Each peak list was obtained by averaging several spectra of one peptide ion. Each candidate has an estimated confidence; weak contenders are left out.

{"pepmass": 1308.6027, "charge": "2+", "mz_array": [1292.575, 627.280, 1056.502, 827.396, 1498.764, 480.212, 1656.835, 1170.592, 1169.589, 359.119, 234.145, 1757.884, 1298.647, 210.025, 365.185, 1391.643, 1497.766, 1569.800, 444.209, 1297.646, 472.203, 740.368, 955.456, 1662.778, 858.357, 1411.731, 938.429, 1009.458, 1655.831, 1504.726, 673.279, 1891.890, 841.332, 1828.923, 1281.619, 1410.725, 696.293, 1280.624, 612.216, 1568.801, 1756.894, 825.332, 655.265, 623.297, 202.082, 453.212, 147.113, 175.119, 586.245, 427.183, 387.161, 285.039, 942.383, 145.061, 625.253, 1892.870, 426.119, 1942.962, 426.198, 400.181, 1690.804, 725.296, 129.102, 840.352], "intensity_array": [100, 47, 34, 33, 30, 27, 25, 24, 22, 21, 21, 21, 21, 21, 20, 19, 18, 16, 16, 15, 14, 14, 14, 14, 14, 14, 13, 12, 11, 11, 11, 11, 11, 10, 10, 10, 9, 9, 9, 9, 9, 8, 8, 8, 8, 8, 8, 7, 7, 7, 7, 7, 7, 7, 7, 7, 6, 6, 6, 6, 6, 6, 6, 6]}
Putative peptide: DAN[Deamidated]GINSN[Deamidated]ATSASLQ[Deamidated]LTQSIFDMSK
P(correct): 0.80
Could also be: DAN[Deamidated]GIN[Deamidated]SN[Deamidated]ATSASLQLTQSIFDMSK (0.20)
Assigned peaks for the leading candidate: {"129.102": "y1-H2O", "147.113": "y1", "202.082": "int. NS", "234.145": "y2", "359.119": "b4", "365.185": "y3", "400.181": "int. N[Deamidated]GIN", "444.209": "a5", "472.203": "b5", "480.212": "y4", "586.245": "b6", "627.280": "y5", "655.265": "b7-H2O", "673.279": "b7", "740.368": "y6", "827.396": "y7", "841.332": "b9-H2O", "938.429": "y8-NH3", "942.383": "b10-H2O", "955.456": "y8", "1056.502": "y9", "1169.589": "y10", "1170.592": "y10 isotope", "1280.624": "y11-H2O", "1281.619": "y11-NH3", "1298.647": "y11", "1411.731": "y12", "1498.764": "y13", "1569.800": "y14", "1656.835": "y15", "1757.884": "y16", "1828.923": "y17"}

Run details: Taxonomy: Escherichia coli. How were the ions fragmented? By HCD.